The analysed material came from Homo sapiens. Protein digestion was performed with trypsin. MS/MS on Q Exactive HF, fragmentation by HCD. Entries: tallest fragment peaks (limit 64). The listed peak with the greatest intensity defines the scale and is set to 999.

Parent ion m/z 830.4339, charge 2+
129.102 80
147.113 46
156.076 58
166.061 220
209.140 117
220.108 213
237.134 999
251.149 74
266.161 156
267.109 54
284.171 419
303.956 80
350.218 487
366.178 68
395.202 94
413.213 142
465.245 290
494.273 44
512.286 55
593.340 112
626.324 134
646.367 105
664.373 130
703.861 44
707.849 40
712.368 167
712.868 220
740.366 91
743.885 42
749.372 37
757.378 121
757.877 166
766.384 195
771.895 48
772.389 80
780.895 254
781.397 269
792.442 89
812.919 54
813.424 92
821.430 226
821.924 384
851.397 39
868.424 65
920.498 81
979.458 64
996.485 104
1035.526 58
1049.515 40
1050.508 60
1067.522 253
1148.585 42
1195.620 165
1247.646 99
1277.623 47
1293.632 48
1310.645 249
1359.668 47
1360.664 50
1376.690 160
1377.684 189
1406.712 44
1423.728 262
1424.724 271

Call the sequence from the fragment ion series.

The uncharged mass of the precursor at m/z 830.4339 (2+) is 1658.853 Da.

Reading from the C-terminal end, the y series starts at water plus a proton (19.018):
y1 147.113: +128.095 = K
y2 284.171: +137.058 = H
y3 413.213: +129.042 = E
y4 512.286: +99.073 = V
y5 626.324: +114.038 = N
y6 740.366: +114.042 = N
y7 868.424: +128.058 = Q
y8 996.485: +128.061 = Q
y9 1067.522: +71.037 = A
y10 1195.620: +128.098 = K
y11 1310.645: +115.025 = D
y12 1423.728: +113.083 = L/I
MH+ - last y ion: 236.13 = a mass that would fit H + V

The b ladder begins at 1.007 (a proton) and is read from the N-terminus:
b2 237.134: +236.127 = a mass that would fit H + V
b3 350.218: +113.084 = L/I
b4 465.245: +115.027 = D
b5 593.340: +128.095 = K
b6 664.373: +71.033 = A
b7 792.442: +128.069 = Q
b8 920.498: +128.056 = Q
b10 1148.585: +228.087 = a mass that would fit M + P, or N + N
b11 1247.646: +99.061 = V
b12 1376.690: +129.044 = E
MH+ less water exceeds the last b ion by 265.16, corresponding to a mass that would fit H + K

From these steps alone: [236.127 Da]LDKAQQNNVEHK. L stands for leucine or isoleucine, which have the same mass.

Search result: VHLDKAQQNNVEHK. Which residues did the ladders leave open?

VH accounts for the 236.127 gap (calc. 236.127).
Peptide mass: 1658.849 Da (calculated).

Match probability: 99%
Peaks accounted for: 147.113 -> y1 | 284.171 -> y2 | 413.213 -> y3 | 512.286 -> y4 | 626.324 -> y5 | 740.366 -> y6 | 868.424 -> y7 | 996.485 -> y8 | 1067.522 -> y9 | 1195.620 -> y10 | 1310.645 -> y11 | 1423.728 -> y12 | 712.368 -> y12++ | 780.895 -> y13++ | 237.134 -> b2 | 350.218 -> b3 | 465.245 -> b4 | 593.340 -> b5 | 664.373 -> b6 | 792.442 -> b7 | 920.498 -> b8 | 1148.585 -> b10 | 1247.646 -> b11 | 1376.690 -> b12 | 757.378 -> b13++ | 129.102 -> y1-H2O | 266.161 -> y2-H2O | 395.202 -> y3-H2O | 494.273 -> y4-H2O | 851.397 -> y7-NH3 | 979.458 -> y8-NH3 | 1049.515 -> y9-H2O | 1406.712 -> y12-NH3 | 703.861 -> y12-NH3++ | 771.895 -> y13-H2O++ | 772.389 -> y13-NH3++ | 646.367 -> b6-H2O | 1359.668 -> b12-NH3 | 209.140 -> a2 | 821.430 -> parent-H2O++ | 821.924 -> parent-NH3++ | 251.149 -> int. HL | 267.109 -> int. EH | 366.178 -> int. HLD | 712.868 -> y12++ isotope | 757.877 -> b13++ isotope | 781.397 -> y13++ isotope | 1360.664 -> b12-NH3 isotope | 1377.684 -> b12 isotope | 1424.724 -> y12 isotope